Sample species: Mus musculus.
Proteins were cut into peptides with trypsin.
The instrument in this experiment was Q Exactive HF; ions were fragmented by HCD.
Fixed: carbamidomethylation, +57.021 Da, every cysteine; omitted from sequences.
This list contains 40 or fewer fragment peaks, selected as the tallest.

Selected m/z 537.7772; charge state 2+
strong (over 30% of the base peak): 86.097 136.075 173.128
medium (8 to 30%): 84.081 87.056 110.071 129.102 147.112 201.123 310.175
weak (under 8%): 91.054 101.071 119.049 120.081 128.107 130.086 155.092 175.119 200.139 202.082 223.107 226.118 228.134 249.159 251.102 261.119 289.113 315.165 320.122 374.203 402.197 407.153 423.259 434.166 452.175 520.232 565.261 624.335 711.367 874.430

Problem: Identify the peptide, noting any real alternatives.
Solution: SLYSSNIYK - 0.99

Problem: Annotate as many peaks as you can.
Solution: immonium K-NH3 84.081 | immonium L/I 86.097 | immonium N 87.056 | y_1-H2O+ 129.102 | y_1-NH3+ 130.086 | immonium Y 136.075 | y_1+ 147.112 | a_2+ 173.128 | internal NI-CO 200.139 | b_2+ 201.123 | internal SN 202.082 | internal YS-CO 223.107 | internal NI 228.134 | internal YS 251.102 | internal SSN 289.113 | y_2+ 310.175 | internal SNI 315.165 | internal SSNI 402.197 | y_3+ 423.259 | internal YSSN 452.175 | y_5+ 624.335 | y_6+ 711.367 | y_7+ 874.430

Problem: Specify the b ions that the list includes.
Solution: b2.

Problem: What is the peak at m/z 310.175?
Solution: Ion: y_2+. m/z: 310.175. Corresponds to the last 2 residues (YK), charge 1+.

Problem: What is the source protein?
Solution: Nebulin (Neb, A0A571BF58), residues 5421 to 5429.

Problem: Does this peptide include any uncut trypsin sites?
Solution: Zero.